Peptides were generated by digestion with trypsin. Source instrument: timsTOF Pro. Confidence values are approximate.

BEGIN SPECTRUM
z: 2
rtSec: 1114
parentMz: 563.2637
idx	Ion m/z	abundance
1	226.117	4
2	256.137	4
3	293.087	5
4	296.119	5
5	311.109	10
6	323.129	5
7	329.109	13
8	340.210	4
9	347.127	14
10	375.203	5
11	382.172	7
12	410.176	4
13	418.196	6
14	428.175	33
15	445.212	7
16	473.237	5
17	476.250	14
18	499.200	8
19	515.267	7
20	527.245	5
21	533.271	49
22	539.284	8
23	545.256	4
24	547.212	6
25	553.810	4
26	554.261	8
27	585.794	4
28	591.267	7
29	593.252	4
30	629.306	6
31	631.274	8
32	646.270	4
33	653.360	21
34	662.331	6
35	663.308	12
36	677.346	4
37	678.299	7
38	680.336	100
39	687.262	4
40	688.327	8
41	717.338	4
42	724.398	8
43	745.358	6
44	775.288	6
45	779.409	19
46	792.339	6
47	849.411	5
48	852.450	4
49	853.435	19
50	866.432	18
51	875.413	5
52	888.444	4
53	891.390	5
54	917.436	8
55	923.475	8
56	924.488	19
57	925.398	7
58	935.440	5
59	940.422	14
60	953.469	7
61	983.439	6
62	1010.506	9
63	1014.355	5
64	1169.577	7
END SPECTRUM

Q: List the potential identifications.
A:
1. DGSSVFGTNNK: 99%

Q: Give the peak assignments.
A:
329.109,b4-H2O
347.127,b4
375.203,y3
428.175,b5-H2O
476.250,y4
515.267,y5-H2O
533.271,y5
554.261,p-H2O^2+
593.252,b6
662.331,y6-H2O
663.308,y6-NH3
680.336,y6
779.409,y7
849.411,y8-NH3
866.432,y8
935.440,y9-H2O
953.469,y9
1010.506,y10

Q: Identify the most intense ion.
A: The peak at m/z 680.336 is y6: the last 6 residues (FGTNNK), charge 1+.